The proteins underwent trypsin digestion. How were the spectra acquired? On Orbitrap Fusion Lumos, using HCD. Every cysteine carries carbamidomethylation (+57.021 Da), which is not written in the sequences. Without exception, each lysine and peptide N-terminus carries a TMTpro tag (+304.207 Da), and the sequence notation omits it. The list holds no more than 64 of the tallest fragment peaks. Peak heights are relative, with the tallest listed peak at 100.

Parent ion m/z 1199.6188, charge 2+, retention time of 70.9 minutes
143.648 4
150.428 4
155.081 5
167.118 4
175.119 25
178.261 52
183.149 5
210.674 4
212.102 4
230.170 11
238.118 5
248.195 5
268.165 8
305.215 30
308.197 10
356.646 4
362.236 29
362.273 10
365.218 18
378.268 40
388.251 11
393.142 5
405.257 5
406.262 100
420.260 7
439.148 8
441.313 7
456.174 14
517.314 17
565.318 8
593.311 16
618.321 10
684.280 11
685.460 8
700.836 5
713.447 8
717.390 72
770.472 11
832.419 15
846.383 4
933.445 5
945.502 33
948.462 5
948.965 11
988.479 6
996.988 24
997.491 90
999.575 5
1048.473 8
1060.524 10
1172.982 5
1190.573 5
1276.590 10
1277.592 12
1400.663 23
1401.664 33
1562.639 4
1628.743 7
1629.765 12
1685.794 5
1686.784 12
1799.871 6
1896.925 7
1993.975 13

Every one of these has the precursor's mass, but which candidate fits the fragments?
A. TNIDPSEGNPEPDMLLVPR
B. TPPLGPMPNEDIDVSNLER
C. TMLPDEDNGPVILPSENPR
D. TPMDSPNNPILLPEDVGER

(B)

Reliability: very high
Interpreted peaks: internal GP (155.081); y1 (175.119); internal PN (212.102); internal PLG (268.165); whole tag (305.215); internal PPL (308.197); internal PPLG (365.218); a1 (378.268); b1 (406.262); internal PNED (456.174); internal PPLGPM (593.311); y5 (618.321); internal PNEDID (684.280); a4 (685.460); y12 2+ (700.836); b4 (713.447); y6 (717.390); b5 (770.472); y7 (832.419); y8 (945.502); y17 2+ (948.462); y17 2+ isotope (948.965); y18-NH3 2+ (988.479); y18 2+ (996.988); y9 (1060.524); y12 (1400.663); y12 isotope (1401.664); y14 (1628.743); y15 (1685.794)